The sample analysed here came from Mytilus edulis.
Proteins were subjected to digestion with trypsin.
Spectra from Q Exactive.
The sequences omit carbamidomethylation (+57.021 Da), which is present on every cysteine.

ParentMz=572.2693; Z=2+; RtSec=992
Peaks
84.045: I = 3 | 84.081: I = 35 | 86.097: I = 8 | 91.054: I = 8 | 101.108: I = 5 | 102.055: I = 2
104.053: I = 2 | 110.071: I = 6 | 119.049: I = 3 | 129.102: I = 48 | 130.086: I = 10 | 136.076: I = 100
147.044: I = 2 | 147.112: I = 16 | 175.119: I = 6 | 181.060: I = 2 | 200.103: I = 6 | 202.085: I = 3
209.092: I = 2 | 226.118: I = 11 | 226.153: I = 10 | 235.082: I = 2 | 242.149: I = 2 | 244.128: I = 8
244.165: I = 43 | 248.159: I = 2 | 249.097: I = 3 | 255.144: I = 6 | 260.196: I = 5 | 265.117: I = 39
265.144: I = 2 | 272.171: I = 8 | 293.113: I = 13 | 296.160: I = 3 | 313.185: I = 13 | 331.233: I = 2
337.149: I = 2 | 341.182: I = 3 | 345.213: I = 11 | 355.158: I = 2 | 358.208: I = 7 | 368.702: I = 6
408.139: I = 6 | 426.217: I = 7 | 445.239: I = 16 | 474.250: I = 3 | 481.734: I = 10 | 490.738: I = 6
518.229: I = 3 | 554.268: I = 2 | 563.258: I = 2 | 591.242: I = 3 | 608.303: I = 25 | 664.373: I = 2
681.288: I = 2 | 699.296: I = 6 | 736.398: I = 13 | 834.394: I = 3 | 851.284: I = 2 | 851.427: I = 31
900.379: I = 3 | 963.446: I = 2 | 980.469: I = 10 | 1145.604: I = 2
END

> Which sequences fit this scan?
YEDKYSNPK
Certainty: 99%
Lower-ranked matches: -

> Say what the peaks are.
84.045 immonium E-H2O, 84.081 immonium K-NH3, 101.108 immonium K, 102.055 immonium E, 129.102 y_1-H2O+, 130.086 y_1-NH3+, 136.076 immonium Y, 147.112 y_1+, 226.153 y_2-H2O+, 244.128 int(DK), 244.165 y_2+, 265.117 a_2+, 293.113 b_2+, 341.182 y_3-NH3+, 358.208 y_3+, 368.702 y_6++, 408.139 b_3+, 426.217 y_7++, 445.239 y_4+, 481.734 y_8-H2O++, 490.738 y_8++, 518.229 b_4-H2O+, 563.258 p-H2O++, 608.303 y_5+, 681.288 b_5-H2O+, 699.296 b_5+, 736.398 y_6+, 834.394 y_7-NH3+, 851.427 y_7+, 900.379 b_7+, 963.446 y_8-NH3+, 980.469 y_8+

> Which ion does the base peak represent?
m/z 136.076 corresponds to immonium Y, i.e. the immonium ion of tyrosine.

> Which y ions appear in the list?
y1, y2, y3, y4, y5, y6, y7 and y8.

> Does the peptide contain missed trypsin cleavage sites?
1, C-terminal to K4.